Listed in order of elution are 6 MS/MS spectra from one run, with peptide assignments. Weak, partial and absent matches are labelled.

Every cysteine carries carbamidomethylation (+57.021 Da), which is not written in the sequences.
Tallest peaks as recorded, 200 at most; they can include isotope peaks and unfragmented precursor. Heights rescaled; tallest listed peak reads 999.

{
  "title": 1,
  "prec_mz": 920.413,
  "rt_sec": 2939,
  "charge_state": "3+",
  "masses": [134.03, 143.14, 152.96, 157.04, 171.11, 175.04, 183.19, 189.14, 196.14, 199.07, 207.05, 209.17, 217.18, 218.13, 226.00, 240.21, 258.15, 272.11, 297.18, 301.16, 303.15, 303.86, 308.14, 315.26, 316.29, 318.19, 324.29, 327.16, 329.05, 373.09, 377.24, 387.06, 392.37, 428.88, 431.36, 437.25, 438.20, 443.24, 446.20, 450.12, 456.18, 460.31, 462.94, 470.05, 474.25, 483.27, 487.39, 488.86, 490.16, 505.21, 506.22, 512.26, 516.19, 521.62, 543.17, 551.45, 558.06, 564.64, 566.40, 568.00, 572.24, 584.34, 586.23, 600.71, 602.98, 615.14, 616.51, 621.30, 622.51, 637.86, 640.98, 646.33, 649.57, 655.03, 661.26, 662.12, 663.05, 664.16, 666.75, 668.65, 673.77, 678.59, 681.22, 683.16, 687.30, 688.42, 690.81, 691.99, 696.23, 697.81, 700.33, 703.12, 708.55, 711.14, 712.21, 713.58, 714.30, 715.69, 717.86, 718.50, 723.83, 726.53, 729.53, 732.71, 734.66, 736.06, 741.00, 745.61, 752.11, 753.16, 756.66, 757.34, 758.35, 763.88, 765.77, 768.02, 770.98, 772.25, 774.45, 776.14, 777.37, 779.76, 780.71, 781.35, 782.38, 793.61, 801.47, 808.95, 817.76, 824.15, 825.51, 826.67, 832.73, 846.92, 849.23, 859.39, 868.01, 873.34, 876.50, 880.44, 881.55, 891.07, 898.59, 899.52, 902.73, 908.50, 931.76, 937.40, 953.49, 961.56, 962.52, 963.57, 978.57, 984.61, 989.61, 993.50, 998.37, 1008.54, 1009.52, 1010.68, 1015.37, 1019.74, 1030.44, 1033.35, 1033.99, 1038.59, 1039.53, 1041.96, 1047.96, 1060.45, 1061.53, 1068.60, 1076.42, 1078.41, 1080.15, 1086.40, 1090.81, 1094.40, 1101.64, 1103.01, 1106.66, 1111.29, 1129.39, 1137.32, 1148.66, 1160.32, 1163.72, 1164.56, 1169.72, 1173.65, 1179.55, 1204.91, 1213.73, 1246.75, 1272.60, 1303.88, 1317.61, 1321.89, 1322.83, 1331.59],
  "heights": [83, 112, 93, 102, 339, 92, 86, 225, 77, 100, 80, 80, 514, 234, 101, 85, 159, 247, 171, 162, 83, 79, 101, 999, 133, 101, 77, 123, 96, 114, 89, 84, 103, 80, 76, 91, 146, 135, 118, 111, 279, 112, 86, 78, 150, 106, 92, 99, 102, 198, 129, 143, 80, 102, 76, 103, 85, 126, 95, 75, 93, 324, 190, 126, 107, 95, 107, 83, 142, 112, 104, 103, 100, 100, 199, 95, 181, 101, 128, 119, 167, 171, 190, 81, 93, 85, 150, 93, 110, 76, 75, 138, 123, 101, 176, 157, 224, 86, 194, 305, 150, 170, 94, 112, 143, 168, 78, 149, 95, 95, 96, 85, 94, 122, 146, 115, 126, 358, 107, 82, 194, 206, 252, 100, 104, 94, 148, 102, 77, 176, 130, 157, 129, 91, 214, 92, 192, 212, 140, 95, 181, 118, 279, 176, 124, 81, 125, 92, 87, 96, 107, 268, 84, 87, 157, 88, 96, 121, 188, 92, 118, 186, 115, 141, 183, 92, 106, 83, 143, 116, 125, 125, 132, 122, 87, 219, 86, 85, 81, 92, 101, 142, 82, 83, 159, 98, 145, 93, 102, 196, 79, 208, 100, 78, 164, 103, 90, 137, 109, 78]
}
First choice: TDTSSSSSSSSASS[Phospho]VSAHQPTQEKPAK, speculative or TDTS[Phospho]SSSSSSSASSVSAHQPTQEKPAK, speculative or TDTSSSSSSSSAS[Phospho]SVSAHQPTQEKPAK, speculative or TDTSS[Phospho]SSSSSSASSVSAHQPTQEKPAK, speculative
The fragments leave the site open.
Assigned peaks, assuming the first: 217.18 is b2, 315.26 is y3, 318.19 is b3, 443.24 is y4, 700.33 is y6, 801.47 is y7, 898.59 is y8, 899.52 is y8+i, 1163.72 is y10, 1164.56 is y10+i, 1321.89 is y12, 1322.83 is y12+i

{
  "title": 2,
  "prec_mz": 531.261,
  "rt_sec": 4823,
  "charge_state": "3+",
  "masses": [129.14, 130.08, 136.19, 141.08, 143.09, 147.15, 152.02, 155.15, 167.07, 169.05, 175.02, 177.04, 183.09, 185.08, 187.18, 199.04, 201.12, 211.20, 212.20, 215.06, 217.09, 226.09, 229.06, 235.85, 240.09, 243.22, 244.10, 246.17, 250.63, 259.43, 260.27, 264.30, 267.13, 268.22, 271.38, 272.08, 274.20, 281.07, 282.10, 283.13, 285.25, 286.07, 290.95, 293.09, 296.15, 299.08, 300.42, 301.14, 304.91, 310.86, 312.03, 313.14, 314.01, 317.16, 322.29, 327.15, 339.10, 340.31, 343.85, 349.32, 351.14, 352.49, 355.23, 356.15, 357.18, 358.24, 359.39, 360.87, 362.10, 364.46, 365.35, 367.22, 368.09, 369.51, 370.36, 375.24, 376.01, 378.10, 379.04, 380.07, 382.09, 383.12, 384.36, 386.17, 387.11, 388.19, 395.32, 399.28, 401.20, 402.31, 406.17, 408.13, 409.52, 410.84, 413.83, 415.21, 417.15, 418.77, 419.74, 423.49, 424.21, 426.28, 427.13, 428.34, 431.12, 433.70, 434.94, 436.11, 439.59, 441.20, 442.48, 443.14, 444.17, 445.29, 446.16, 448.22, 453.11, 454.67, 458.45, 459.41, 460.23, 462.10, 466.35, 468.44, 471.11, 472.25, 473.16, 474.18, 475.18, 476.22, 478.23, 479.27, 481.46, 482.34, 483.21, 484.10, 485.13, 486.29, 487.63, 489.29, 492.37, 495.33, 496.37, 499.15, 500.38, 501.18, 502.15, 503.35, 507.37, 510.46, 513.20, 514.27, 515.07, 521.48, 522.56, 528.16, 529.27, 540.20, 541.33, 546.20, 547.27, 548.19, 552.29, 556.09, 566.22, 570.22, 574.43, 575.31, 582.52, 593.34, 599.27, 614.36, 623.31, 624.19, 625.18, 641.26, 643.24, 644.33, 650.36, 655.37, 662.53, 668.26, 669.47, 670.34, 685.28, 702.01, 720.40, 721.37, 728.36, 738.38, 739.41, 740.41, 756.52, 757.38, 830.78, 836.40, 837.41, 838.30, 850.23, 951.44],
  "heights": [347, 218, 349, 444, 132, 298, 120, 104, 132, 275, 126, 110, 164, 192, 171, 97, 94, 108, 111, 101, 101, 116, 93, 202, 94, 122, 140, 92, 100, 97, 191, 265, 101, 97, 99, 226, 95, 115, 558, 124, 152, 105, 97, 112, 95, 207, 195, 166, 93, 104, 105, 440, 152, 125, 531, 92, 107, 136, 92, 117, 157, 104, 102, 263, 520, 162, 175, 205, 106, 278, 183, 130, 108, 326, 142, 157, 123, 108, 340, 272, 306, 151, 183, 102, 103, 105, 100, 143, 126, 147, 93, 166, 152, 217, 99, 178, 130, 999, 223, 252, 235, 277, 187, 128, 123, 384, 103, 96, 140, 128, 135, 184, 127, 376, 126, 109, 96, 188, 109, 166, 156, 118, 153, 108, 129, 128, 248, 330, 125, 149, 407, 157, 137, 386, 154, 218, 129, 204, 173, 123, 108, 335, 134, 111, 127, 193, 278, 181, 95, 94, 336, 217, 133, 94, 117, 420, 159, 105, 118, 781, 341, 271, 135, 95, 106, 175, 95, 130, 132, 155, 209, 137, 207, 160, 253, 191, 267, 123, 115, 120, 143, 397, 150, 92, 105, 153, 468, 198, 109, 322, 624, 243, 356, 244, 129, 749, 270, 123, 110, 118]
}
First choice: SGHYTPIPAGSS[Phospho]PLK, good
Modifications: phosphorylation on S12
Elemental formula: C68H107N18O24P
Order taken from the database: S1-H3, G10-S12
Assigned peaks: 129.14 is y1-H2O, 136.19 is imm. Y, 147.15 is y1, 260.27 is y2, 282.10 is b3, 322.29 is b6²⁺, 357.18 is y3, 358.24 is y3+i, 379.04 is b7²⁺, 418.77 is y8²⁺, 426.28 is y4-H3PO4 or y9-H3PO4²⁺, 445.29 is b4, 446.16 is b4+i, 513.20 is y5-H3PO4, 546.20 is b5, 547.27 is b5+i, 574.43 is y11²⁺, 643.24 is b6, 644.33 is b6+i, 668.26 is y6, 739.41 is y7, 740.41 is y7+i, 836.40 is y8, 837.41 is y8+i

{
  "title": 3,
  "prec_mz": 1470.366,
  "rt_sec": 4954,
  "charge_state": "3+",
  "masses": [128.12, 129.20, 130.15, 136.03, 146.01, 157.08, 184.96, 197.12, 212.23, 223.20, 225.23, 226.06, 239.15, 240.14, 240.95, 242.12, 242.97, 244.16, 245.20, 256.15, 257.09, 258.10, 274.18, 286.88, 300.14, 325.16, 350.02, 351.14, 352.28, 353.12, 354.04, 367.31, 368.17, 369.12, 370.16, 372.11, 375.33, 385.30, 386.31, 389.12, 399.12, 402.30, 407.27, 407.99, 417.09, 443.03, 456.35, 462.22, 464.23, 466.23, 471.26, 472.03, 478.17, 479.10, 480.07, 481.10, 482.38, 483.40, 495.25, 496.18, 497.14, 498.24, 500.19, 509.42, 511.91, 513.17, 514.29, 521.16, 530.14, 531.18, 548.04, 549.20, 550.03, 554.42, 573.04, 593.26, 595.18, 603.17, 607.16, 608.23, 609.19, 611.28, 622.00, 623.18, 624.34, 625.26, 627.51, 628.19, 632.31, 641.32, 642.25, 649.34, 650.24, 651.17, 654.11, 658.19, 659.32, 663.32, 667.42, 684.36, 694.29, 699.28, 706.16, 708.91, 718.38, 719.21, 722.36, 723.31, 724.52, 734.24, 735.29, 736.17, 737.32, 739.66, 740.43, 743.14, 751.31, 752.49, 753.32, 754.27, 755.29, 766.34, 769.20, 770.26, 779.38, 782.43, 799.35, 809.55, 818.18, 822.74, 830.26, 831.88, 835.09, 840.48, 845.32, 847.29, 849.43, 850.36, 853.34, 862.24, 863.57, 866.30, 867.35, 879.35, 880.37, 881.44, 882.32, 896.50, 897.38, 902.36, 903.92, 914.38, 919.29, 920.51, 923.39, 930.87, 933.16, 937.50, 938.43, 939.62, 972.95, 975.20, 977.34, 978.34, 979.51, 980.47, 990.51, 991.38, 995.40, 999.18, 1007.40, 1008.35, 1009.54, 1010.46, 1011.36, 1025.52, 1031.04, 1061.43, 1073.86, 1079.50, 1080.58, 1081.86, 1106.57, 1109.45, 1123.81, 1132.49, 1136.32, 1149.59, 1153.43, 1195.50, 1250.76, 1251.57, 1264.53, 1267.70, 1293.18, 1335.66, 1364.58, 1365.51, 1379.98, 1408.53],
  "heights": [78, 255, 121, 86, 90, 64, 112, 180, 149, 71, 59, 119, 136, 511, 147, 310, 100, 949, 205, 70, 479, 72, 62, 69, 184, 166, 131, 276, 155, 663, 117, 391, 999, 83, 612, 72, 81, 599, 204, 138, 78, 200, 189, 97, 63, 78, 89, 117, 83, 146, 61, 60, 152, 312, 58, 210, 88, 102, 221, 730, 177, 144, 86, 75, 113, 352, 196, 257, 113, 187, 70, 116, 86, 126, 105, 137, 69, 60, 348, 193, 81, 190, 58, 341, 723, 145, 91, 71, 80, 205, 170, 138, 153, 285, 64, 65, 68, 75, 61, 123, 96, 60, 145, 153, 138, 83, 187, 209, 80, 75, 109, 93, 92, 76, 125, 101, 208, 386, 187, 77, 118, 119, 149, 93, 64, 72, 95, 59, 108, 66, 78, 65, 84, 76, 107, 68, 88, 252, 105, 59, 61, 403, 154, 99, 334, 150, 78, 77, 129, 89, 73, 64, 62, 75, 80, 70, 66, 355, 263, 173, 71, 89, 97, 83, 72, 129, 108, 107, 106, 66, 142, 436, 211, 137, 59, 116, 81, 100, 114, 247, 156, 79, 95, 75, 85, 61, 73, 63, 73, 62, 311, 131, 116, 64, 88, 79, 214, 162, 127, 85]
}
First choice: QLQLQQQQQQQQQQQQQQQQPSDVDNGNAAASEENYPK, firm
Modifications: none
Elemental formula: C179H282N60O71
Order taken from the database: Q1-L2, Q17-D25, N26-N28, P37-K38
Assigned peaks: 136.03 is imm. Y, 242.12 is b2, 244.16 is y2, 353.12 is b3-NH3, 354.04 is b3-NH3+i, 370.16 is b3, 407.27 is y3, 466.23 is b4-NH3, 483.40 is b4, 521.16 is y4, 593.26 is b5-H2O, 611.28 is b5, 650.24 is y5, 722.36 is b6-NH3, 779.38 is y6, 849.43 is b7-H2O or y7-NH3, 866.30 is y7, 937.50 is y8, 938.43 is y8+i, 995.40 is b8, 1008.35 is y9, 1009.54 is y9+i, 1079.50 is y10, 1080.58 is y10+i, 1195.50 is y22²⁺, 1250.76 is y12 or y23-H2O²⁺, 1364.58 is y13, 1365.51 is y13+i

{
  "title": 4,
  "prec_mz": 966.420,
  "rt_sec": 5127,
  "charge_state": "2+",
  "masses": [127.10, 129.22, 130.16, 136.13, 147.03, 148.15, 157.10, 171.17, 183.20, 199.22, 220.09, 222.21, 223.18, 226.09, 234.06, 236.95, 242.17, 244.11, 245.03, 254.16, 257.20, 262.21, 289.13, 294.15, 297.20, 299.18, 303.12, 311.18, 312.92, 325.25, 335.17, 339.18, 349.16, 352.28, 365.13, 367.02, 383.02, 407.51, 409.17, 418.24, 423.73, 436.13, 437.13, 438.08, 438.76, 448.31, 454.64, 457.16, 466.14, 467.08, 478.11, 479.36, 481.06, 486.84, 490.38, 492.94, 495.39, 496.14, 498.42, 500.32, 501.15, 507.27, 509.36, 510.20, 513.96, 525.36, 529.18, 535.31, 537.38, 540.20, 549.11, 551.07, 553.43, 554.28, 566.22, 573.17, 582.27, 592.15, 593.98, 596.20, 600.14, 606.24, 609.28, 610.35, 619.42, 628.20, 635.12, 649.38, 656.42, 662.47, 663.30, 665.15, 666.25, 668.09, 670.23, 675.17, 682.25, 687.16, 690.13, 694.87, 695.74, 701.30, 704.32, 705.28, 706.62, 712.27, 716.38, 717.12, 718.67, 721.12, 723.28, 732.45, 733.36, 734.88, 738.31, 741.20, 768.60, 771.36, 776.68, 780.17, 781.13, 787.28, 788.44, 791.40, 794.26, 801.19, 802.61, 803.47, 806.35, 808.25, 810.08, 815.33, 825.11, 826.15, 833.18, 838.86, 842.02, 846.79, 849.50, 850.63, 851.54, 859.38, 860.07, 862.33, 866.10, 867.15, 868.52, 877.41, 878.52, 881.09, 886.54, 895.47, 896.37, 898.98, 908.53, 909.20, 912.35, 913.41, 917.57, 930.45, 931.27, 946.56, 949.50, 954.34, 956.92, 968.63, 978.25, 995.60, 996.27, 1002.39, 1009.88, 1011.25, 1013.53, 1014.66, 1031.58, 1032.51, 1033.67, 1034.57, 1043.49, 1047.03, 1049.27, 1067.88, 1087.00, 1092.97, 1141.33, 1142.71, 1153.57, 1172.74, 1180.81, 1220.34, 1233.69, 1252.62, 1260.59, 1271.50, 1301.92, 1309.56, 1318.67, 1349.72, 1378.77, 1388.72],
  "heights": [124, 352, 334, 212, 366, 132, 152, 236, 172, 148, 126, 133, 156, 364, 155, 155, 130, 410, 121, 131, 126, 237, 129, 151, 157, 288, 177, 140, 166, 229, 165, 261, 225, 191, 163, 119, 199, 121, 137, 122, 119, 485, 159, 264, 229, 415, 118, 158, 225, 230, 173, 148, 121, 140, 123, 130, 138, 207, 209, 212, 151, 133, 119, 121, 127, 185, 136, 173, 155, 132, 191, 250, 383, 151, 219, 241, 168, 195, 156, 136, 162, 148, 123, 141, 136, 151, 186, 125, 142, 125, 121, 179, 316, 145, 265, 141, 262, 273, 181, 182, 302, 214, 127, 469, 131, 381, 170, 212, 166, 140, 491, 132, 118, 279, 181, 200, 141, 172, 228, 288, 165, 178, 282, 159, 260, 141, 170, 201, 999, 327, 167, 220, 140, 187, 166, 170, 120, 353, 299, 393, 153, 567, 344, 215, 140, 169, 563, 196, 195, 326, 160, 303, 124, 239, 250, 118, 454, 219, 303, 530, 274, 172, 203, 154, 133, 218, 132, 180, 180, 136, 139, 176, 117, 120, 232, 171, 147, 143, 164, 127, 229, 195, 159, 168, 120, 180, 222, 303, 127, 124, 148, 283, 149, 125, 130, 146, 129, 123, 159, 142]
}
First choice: IGGTHSGLT[Phospho]PQSS[Phospho]ISSDK, fair or IGGTHSGLT[Phospho]PQS[Phospho]SISSDK, speculative or IGGTHSGLT[Phospho]PQSSIS[Phospho]SDK, speculative
The fragments leave the site open.
Assigned peaks, assuming the first: 147.03 is y1, 171.17 is b2, 262.21 is y2, 311.18 is b4-H2O, 349.16 is y3, 436.13 is y4, 437.13 is y4+i, 448.31 is b5-H2O, 466.14 is b5, 549.11 is y5, 553.43 is b6, 554.28 is b6+i, 582.27 is a7, 592.15 is b7-H2O, 610.35 is b7, 705.28 is y7-H3PO4 or b8-H2O, 723.28 is b8, 806.35 is b9-H3PO4, 917.57 is precursor-H3PO4²⁺, 930.45 is y9-H3PO4

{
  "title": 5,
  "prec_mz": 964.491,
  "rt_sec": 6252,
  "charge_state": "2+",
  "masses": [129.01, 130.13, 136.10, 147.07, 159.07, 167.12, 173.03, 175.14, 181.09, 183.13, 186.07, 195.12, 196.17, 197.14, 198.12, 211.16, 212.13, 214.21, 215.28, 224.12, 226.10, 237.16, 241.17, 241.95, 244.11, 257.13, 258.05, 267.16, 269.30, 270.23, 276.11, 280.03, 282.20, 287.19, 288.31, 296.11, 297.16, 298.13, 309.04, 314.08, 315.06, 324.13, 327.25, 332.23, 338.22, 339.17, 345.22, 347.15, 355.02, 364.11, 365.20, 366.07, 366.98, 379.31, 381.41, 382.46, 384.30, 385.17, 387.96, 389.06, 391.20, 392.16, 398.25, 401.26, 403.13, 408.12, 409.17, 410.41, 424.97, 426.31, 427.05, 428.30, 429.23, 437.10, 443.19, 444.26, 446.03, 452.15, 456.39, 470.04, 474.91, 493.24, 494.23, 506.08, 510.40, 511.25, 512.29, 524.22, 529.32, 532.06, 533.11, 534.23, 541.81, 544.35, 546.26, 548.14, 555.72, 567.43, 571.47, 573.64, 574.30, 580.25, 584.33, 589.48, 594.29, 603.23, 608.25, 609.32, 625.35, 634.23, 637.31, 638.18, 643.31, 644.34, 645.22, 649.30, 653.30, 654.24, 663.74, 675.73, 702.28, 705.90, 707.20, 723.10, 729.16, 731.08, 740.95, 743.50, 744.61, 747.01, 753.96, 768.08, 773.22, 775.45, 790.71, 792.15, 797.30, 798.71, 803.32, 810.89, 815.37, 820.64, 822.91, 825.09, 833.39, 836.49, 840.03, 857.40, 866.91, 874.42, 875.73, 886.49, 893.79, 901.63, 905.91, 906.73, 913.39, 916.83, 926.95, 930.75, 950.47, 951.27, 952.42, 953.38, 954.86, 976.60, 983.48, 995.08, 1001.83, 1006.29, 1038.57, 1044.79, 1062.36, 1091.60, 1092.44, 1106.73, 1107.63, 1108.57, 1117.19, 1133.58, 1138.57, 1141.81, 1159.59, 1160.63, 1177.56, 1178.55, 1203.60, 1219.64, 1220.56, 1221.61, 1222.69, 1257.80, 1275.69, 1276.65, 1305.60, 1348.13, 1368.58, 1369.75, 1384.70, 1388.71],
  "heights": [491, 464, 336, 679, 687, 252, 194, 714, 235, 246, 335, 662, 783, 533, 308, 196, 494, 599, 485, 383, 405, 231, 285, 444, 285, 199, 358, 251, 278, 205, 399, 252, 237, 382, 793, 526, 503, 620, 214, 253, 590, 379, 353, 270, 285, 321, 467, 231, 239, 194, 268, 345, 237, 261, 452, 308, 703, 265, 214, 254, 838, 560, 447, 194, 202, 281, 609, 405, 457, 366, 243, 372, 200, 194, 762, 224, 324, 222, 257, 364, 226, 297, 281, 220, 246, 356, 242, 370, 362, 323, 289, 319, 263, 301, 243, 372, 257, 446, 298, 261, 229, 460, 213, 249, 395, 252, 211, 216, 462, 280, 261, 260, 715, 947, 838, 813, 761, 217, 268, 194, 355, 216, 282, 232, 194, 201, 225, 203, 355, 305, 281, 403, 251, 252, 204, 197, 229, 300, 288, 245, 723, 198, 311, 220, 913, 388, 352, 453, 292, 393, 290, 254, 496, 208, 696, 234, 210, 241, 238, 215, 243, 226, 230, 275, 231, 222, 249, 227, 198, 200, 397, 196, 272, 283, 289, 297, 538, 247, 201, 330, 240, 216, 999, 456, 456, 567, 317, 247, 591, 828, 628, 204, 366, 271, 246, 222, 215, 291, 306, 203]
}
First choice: KWQPLPPEPLDTT[Phospho]PTK, tentative or KWQPLPPEPLDT[Phospho]TPTK, tentative
The fragments leave the site open.
Assigned peaks, assuming the first: 129.01 is y1-H2O, 147.07 is y1, 159.07 is imm. W, 287.19 is a2, 315.06 is b2, 345.22 is y3, 443.19 is b3, 444.26 is b3+i, 529.32 is y5-H3PO4, 644.34 is y6-H3PO4, 653.30 is b5, 654.24 is b5+i, 743.50 is y13²⁺ or b13-H3PO4²⁺, 952.42 is y8, 976.60 is b8, 983.48 is y9-H3PO4, 1177.56 is y11-H3PO4, 1178.55 is y10, 1275.69 is y11, 1276.65 is y11+i, 1388.71 is y12

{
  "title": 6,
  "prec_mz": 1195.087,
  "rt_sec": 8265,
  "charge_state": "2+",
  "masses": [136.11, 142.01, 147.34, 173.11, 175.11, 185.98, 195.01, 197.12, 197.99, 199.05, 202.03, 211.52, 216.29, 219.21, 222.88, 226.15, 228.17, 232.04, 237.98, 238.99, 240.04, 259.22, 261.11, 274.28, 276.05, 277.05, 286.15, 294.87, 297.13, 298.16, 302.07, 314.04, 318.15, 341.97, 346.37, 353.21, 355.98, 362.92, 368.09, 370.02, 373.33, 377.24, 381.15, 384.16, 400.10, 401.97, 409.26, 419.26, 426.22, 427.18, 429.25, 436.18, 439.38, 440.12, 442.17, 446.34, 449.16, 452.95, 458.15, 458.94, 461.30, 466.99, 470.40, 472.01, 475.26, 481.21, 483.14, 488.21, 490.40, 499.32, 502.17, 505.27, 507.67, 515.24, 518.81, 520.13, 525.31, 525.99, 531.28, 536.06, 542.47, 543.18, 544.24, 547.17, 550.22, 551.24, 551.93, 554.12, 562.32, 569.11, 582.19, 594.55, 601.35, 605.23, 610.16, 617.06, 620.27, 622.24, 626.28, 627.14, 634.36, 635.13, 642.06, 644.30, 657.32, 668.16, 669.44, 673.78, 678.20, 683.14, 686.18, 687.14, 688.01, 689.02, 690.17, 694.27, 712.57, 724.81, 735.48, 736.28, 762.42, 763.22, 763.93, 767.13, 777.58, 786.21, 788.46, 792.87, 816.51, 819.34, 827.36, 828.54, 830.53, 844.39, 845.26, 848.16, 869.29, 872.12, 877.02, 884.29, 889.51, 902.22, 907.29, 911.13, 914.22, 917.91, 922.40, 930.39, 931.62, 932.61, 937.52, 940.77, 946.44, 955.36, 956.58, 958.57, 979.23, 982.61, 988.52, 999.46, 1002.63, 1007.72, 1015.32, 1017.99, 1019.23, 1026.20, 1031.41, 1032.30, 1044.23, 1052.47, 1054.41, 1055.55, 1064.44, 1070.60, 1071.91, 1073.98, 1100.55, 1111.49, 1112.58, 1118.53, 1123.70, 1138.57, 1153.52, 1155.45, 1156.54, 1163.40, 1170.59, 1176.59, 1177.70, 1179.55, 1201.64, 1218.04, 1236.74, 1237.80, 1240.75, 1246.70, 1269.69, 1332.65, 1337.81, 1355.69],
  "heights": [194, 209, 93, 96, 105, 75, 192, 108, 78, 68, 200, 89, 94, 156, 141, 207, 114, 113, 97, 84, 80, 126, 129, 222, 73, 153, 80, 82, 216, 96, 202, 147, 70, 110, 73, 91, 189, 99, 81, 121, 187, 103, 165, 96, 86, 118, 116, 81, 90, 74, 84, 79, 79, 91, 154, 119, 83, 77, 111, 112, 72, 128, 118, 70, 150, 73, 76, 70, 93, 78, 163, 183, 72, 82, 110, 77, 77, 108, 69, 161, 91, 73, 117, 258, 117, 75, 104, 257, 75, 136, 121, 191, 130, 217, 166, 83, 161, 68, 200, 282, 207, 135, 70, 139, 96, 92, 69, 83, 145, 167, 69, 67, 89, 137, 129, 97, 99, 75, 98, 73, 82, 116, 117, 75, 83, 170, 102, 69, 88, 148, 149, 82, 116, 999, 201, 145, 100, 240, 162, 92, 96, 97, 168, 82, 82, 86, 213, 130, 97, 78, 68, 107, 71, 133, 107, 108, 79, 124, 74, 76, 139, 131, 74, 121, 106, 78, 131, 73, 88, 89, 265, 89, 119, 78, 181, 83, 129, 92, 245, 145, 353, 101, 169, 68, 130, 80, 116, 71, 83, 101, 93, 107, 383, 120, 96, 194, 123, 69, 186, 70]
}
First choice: SNSFYNLQTIS[Phospho]PIPISGSEVR, good
Modifications: phosphorylation on S11
Elemental formula: C102H162N27O37P
Order taken from the database: S1-N2, S3-F4, Y5-S11, P12-I13, P14-I15, S18-E19
Assigned peaks: 136.11 is imm. Y, 175.11 is y1, 202.03 is b2, 261.11 is a3, 274.28 is y2, 436.18 is b4, 490.40 is y4, 547.17 is y5, 562.32 is y11-H3PO4²⁺, 582.19 is b5-NH3, 634.36 is y6, 669.44 is y13-H3PO4²⁺, 844.39 is y8, 845.26 is y8+i, 937.52 is b8-NH3, 1054.41 is y10, 1123.70 is y11-H3PO4, 1236.74 is y12-H3PO4, 1237.80 is y12-H3PO4+i

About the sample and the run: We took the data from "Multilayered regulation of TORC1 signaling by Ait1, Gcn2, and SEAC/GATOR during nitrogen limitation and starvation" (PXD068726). Sampled organism(s): Saccharomyces cerevisiae. The study examines how the TORC1 regulators Ait1, Gcn2 and SEAC/GATOR tune TORC1 signalling in budding yeast as cells shift from glutamine to proline medium and then to complete nitrogen starvation. Phosphoproteomics, with total protein measured from the enrichment flow-through, is compared across mutant strains and nitrogen conditions. Digest: trypsin. The instrument used was Orbitrap Fusion Lumos. Expect fragment mass errors of up to 0.5 m/z.